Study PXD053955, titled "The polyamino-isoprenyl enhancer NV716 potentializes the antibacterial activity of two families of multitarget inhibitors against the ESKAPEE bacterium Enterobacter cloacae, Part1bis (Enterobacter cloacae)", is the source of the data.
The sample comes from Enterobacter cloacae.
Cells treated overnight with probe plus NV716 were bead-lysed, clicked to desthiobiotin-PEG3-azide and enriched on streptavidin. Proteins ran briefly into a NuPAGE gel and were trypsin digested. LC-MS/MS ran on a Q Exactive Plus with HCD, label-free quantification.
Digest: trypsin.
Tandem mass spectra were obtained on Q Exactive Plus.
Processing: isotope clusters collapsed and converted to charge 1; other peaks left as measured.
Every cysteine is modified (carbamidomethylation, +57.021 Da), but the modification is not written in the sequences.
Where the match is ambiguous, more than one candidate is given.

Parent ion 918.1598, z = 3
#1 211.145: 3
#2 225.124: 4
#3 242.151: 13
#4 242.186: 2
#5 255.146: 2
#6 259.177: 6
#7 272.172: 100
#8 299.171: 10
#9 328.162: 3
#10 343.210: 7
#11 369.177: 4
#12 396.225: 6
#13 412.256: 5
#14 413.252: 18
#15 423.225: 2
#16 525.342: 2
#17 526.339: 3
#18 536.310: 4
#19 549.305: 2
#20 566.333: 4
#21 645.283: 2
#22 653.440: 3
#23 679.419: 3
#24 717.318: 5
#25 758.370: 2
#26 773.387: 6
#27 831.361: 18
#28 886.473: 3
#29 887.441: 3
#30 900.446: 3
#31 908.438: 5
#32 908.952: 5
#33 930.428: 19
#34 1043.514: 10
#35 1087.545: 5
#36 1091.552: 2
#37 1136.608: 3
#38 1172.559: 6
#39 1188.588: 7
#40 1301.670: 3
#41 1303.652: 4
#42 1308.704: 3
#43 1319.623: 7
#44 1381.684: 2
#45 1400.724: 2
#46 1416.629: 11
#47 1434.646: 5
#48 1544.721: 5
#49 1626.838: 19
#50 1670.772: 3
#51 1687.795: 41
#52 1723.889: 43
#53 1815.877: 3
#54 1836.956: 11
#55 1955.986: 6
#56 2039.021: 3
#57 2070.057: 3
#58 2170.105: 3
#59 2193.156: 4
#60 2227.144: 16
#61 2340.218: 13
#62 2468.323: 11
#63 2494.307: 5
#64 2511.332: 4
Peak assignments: b2-NH3+ = 225.124, b2+ = 242.151, int(IK) = 242.186, y2-NH3+ = 255.146, y2+ = 272.172, int(GLQ) = 299.171, int(VNN) = 328.162, int(PGVD) = 369.177, b3-NH3+ = 396.225, int(LGLQ) = 412.256, b3+ = 413.252, b4+ = 526.339, b5-NH3+ = 566.333, b6-NH3+ = 679.419, y6+ = 717.318, y7+ = 831.361, y16++ = 908.438, y8+ = 930.428, y9+ = 1043.514, y10+ = 1172.559, y11+ = 1319.623, y12-H2O+ = 1416.629, y12+ = 1434.646, y15-NH3+ = 1670.772, y15+ = 1687.795, y16+ = 1815.877, y18-H2O+ = 2039.021, y19+ = 2170.105, y20+ = 2227.144, y21+ = 2340.218, y22-NH3+ = 2494.307, y22+ = 2511.332
What it could be:
1. IQK(carb)LGLQIKPGVDFEIVNNESDPR [90%]
Modifications: carbamylation on K3; Theoretical neutral mass: 2751.4555 Da; Precursor mass error: +0.7 ppm; Bonds covered: 14 of 23; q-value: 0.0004; Measured neutral mass: 2751.458 Da; Residues the ladder does not order: I1-Q2, L6-I8, P10-V12, N19-D22, P23-R24